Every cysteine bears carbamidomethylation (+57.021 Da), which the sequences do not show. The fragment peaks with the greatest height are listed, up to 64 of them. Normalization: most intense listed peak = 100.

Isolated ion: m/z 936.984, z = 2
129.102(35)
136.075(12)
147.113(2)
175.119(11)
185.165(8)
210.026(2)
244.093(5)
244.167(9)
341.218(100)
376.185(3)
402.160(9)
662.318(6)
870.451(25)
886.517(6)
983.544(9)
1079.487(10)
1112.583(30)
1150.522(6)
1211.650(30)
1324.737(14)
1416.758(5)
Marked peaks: 147.113 = y1 +K, 244.167 = y2 +P, 341.218 = y3 +P, 870.451 = y8, 983.544 = y9 +L, 1112.583 = y10 +E, 1211.650 = y11 +V, 1324.737 = y12 +L, 402.160 = b4, 662.318 = b6 +FL, 129.102 = y1-H2O, 244.093 = int(QD), 376.185 = int(DFL)
Sequence: SAQDFLVELGTEELPPK
ID confidence: high, 99%
Mods: none
Elemental formula: C84H133N19O29
Calculated mass: 1871.9517 Da
Matched intensity: 82%
Backbone bonds with an ion: 9 of 16
Source protein: Glycine--tRNA ligase beta subunit (glyS, Q88RR9)
Residues: 2-18
Species: Pseudomonas putida
Observed mass: 1871.953 Da

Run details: In terms of species, the sample is from Pseudomonas putida KT2440. Conditions of this sample: strain: PaW85 (KT2440 isogenic); material: whole cells; genotype: wild type; medium: M9 glucose + casamino acids; time: mid-log phase. Protease for the digest: trypsin. Measurements were performed with LTQ Orbitrap XL as the instrument.